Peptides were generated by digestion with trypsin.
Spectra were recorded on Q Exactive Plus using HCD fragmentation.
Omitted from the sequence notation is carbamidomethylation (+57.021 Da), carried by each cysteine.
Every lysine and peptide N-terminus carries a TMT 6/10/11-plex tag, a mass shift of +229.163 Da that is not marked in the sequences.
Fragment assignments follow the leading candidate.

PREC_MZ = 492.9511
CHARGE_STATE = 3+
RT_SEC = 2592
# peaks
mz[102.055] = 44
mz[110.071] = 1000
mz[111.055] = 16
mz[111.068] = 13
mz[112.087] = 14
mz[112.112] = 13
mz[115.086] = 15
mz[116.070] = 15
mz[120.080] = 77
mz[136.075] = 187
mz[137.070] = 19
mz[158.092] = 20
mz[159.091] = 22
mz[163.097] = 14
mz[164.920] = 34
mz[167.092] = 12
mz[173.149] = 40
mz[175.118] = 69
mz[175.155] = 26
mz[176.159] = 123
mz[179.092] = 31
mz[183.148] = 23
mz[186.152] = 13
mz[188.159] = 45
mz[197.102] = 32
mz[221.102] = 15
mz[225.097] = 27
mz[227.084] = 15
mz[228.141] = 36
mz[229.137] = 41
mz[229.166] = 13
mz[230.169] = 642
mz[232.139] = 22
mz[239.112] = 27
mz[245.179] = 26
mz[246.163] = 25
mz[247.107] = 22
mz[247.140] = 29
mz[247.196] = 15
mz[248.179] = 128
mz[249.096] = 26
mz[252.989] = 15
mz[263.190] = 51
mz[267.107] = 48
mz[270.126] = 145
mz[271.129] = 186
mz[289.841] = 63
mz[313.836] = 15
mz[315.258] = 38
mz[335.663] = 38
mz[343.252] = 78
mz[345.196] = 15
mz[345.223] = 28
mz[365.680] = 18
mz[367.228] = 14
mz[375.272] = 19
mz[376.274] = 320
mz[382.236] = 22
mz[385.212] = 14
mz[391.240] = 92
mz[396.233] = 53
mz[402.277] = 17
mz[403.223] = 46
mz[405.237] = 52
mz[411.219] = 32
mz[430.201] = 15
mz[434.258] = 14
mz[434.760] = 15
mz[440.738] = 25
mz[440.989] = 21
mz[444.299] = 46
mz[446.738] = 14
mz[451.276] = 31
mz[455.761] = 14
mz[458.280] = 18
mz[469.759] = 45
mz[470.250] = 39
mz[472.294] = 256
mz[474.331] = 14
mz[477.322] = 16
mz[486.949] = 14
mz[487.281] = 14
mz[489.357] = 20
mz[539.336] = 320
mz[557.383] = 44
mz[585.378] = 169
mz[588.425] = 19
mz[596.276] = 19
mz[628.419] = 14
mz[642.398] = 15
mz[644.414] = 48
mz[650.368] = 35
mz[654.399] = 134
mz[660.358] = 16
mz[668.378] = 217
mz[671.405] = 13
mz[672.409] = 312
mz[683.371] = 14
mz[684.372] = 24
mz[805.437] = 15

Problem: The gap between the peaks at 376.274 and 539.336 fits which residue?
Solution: It works out to 163.062, which fits tyrosine (Y) (residue mass 163.063).

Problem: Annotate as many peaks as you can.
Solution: 376.274 = y1; 539.336 = y2; 668.378 = y3; 805.437 = y4; 403.223 = y4^2; 446.738 = y5^2; 343.252 = b1; 472.294 = b2; 585.378 = b3; 672.409 = b4; 405.237 = b5^2; 469.759 = b6^2; 650.368 = y3-18; 654.399 = b4-18; 396.233 = b5-18^2; 315.258 = a1; 444.299 = a2; 557.383 = a3; 644.414 = a4; 486.949 = precursor-18^3; 197.102 = int. SH-28; 225.097 = int. SH; 239.112 = int. HE-28; 249.096 = int. HE-18; 267.107 = int. HE; 102.055 = Imm-E; 110.071 = Imm-H; 136.075 = Imm-Y; 230.169 = tag ion; 487.281 = precursor-18^3 13C

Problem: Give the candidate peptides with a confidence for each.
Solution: LELSHEYK
How sure: 0.99

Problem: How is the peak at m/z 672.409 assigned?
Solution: m/z 672.409 corresponds to b4, i.e. the first 4 residues (LELS), charge 1+.

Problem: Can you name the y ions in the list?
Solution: y1, y2, y3, y4 and y5.

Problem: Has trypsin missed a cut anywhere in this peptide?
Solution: The peptide contains none.

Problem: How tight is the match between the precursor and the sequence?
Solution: The theoretical value, m/z 492.9536, yields a relative error of -5.1 ppm.